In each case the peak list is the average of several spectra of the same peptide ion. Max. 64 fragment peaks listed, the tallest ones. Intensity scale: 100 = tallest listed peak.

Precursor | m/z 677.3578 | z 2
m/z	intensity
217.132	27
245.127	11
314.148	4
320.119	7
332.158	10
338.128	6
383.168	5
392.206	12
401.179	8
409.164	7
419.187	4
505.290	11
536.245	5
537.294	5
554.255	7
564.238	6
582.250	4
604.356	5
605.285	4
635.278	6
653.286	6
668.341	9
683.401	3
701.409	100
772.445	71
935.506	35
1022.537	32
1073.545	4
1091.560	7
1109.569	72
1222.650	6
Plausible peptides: {"MLSSYAPVISSAK": "confident, 99%"}
Mods: none; Chemical formula: C60H100N14O19S; Calculated mass: 1352.7010 Da; Matched intensity: 95%; From protein: Tubulin alpha-3 chain (TUBA3, P22275); Taxon: Zea mays
Peak assignments: 217.132 [a_2], 245.127 [b_2], 314.148 [b_3-H2O], 320.119 [int(SSY-H2O)], 332.158 [b_3], 338.128 [int(SSY)], 392.206 [y_4], 401.179 [b_4-H2O], 409.164 [int(SSYA)], 419.187 [b_4], 505.290 [y_5], 554.255 [a_5], 564.238 [b_5-H2O], 582.250 [b_5], 604.356 [y_6], 635.278 [b_6-H2O], 653.286 [b_6], 668.341 [p-H2O++], 683.401 [y_7-H2O], 701.409 [y_7], 772.445 [y_8], 935.506 [y_9], 1022.537 [y_10], 1091.560 [y_11-H2O], 1109.569 [y_11], 1222.650 [y_12]

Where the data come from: Material from Zea mays was analysed. Spectra were acquired by CID fragmentation.